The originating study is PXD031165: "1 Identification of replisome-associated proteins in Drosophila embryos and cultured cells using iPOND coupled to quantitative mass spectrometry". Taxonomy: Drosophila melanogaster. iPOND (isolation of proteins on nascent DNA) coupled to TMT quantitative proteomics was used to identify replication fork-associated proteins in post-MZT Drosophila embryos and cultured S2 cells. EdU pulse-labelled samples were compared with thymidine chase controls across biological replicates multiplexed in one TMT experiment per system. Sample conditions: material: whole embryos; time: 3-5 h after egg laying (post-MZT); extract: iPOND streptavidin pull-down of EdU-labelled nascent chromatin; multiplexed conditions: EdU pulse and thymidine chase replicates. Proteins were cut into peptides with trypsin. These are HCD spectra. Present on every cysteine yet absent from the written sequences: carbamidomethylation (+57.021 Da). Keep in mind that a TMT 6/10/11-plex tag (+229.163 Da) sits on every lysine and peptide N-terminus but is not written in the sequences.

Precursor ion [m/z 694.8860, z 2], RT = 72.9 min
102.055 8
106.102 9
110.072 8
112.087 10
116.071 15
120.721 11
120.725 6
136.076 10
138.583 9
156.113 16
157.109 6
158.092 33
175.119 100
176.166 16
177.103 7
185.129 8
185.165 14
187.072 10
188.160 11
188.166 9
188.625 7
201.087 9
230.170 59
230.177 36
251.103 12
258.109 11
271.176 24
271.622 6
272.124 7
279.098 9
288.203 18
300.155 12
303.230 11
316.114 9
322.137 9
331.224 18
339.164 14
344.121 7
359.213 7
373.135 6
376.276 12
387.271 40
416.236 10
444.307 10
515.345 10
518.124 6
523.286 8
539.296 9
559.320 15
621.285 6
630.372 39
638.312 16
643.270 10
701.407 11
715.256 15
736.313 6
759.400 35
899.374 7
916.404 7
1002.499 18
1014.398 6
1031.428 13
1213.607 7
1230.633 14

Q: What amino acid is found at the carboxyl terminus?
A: Arginine, symbol R.

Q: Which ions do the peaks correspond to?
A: 175.119 y(1) +R; 288.203 y(2) +L; 387.271 y(3) +V; 559.320 y(5) +GD; 759.400 y(7) +AE; 331.224 b(1) +T; 444.307 b(2) +L; 515.345 b(3) +A; 630.372 b(4) +D; 701.407 b(5) +A; 1002.499 b(8) +EGD; 157.109 y(1)-18; 158.092 y(1)-17; 271.176 y(2)-17; 258.109 int. ADA; 272.124 int. GDV; 300.155 int. LAD; 316.114 int. DAE; 373.135 int. DAEG; 102.055 E immonium; 112.087 R-17 immonium; 230.170 intact tag

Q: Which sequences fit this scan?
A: TLADAEGDVLR
P(correct): 0.99
Competing matches: none

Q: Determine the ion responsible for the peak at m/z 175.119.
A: The identity of the m/z 175.119 peak is y(1): the last residue (R), charge 1+.

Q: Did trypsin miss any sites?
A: None present.

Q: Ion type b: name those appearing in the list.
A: b1, b2, b3, b4, b5 and b8.

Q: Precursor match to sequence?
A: The calculated value is m/z 694.8828, and the resulting error is +4.6 ppm.